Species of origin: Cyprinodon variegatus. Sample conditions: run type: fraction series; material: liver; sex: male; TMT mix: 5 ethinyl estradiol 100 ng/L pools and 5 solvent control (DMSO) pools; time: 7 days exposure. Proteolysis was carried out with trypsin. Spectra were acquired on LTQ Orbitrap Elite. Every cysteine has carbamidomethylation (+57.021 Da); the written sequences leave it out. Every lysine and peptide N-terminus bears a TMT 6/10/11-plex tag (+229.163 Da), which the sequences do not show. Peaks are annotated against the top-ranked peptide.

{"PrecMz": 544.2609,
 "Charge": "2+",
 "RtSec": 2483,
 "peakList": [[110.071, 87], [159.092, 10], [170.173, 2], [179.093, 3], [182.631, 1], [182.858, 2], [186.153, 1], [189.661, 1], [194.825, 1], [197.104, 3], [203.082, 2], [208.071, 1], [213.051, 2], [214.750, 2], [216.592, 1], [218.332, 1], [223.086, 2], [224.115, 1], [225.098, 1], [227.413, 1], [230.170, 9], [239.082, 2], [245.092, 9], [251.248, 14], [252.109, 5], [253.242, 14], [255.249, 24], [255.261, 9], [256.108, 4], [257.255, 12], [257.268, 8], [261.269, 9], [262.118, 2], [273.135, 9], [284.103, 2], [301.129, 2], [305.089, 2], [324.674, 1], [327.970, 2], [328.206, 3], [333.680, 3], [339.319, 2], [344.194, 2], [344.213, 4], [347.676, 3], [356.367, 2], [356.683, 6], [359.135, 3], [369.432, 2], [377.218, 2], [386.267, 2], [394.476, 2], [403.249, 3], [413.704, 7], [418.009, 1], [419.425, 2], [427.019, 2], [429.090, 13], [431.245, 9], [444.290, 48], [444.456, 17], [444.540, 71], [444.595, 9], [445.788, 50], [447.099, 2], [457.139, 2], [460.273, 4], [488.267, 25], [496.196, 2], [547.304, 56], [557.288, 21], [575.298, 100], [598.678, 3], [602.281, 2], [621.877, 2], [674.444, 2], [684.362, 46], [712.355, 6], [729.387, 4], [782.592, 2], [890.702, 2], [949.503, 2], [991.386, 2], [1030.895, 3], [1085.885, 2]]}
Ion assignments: 575.30 b5, 110.07 imm(H), 547.30 a5, 684.36 a6, 488.27 b4, 557.29 b5-H2O, 159.09 imm(W), 230.17 tag ion, 431.25 b3, 413.70 b7++, 356.68 b6++, 712.36 b6, 460.27 a4, 344.21 b2, 359.14 y3-NH3, 403.25 a3, 347.68 b6-H2O++, 496.20 y4-NH3, 262.12 y2
Call: GGSGSHNWG
Est. probability: 98%
Also possible: -
PTMs: only the fixed ones
Molecular formula: C43[13C]4H67N14[15N]O15
Explained intensity: 49%
Bond coverage: 6 of 8
Termini: one end was not made by the enzyme